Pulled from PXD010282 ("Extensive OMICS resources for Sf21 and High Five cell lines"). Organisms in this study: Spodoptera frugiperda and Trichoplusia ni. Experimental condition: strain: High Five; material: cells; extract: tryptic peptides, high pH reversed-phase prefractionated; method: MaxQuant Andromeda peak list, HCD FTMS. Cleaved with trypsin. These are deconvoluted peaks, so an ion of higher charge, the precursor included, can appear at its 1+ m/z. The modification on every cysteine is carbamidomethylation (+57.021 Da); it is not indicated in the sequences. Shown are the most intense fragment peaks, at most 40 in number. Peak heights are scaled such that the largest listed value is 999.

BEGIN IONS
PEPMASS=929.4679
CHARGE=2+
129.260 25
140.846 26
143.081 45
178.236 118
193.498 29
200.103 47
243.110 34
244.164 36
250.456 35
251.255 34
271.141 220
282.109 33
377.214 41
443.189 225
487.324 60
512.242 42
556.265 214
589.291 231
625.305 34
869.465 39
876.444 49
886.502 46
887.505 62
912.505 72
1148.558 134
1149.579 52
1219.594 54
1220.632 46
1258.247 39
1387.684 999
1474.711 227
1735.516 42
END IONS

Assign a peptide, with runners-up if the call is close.
AAQISPAASNASTVPDTTR
Probability correct: 0.99

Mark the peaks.
143.081 b2 | 200.103 int AQ | 271.141 b3 | 377.214 y3 | 589.291 y5 | 876.444 y8 | 1148.558 y11 | 1219.594 y12 | 1387.684 y14 | 1474.711 y15